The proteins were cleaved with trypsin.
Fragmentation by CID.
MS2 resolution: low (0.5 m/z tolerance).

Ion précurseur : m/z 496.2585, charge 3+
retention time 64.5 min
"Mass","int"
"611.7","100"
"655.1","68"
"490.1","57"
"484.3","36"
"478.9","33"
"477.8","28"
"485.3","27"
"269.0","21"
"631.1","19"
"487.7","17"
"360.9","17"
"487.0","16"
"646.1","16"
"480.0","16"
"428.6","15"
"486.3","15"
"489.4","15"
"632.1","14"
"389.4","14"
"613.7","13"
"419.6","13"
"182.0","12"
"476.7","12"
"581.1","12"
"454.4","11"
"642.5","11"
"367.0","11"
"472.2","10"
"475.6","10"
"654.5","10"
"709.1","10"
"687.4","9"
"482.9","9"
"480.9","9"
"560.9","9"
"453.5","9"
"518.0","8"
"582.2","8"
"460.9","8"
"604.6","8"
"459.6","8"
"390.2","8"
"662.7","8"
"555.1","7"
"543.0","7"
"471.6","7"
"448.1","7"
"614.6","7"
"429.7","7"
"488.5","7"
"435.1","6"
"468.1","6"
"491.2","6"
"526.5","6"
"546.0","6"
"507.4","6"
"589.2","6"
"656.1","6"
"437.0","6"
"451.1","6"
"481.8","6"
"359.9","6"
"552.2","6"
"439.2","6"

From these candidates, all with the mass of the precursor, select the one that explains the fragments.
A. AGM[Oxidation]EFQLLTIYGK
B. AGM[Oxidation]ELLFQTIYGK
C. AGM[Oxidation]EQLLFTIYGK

Answer: B

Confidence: 98%
Annotation: precursor-H2O^3+ 490.1; b6 631.1; y7^2+ 428.6; b7^2+ 389.4; y5 581.1; b11^2+ 642.5; y3 367.0; y6 709.1; b10^2+ 560.9; b8^2+ 453.5; b5 518.0